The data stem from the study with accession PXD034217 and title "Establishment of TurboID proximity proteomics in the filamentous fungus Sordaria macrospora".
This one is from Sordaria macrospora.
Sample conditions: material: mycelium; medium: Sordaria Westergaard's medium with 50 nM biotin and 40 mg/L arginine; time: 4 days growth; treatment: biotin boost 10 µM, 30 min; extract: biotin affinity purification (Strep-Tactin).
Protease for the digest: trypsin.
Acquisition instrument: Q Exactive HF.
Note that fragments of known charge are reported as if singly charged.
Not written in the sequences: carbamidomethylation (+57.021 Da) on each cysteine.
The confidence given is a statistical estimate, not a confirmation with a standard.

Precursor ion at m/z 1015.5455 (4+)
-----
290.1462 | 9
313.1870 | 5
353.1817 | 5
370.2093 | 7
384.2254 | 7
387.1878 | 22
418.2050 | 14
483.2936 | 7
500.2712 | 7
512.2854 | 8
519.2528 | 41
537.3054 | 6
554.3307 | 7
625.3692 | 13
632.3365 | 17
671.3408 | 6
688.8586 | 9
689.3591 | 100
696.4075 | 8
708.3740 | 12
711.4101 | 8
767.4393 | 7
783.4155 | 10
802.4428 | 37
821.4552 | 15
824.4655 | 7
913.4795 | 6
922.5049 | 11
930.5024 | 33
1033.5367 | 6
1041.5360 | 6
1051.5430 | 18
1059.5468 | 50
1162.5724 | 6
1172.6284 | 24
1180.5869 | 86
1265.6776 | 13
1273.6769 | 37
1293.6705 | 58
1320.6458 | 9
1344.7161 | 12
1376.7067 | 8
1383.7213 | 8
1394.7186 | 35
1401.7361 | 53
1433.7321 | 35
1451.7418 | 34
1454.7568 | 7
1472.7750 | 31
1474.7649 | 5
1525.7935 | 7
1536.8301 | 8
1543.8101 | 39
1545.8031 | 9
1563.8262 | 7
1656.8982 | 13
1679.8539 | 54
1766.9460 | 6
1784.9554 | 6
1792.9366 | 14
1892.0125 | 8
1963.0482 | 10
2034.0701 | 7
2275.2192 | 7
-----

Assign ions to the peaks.
mz,ion
290.1462,y2
313.1870,internal-AQI
370.2093,internal-QIQ
384.2254,internal-AAQI
387.1878,internal-TGID
418.2050,y3
483.2936,internal-QIQI
519.2528,y4
632.3365,y5
688.8586,b12-H2O 2+
689.3591,y6
708.3740,b6
802.4428,y7
821.4552,b7
913.4795,y8-NH3
922.5049,b8
930.5024,y8
1033.5367,b9-H2O
1041.5360,y9-H2O
1051.5430,b9
1059.5468,y9
1162.5724,b10-H2O
1172.6284,y10
1180.5869,b10
1265.6776,a11
1273.6769,y11
1293.6705,b11
1344.7161,y12
1376.7067,b12-H2O
1383.7213,y13-H2O
1394.7186,b12
1401.7361,y13
1433.7321,b13-H2O
1451.7418,b13
1454.7568,y14-H2O
1472.7750,y14
1525.7935,y15-H2O
1543.8101,y15
1656.8982,y16
1679.8539,b15
1766.9460,y17-H2O
1784.9554,y17
1792.9366,b16
1892.0125,b17
1963.0482,b18
2034.0701,b19
2275.2192,b21

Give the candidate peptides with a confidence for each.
{"IQVEHTITEEITGIDIVAAQIQIAAGATLEQLGLTQDR": 0.99}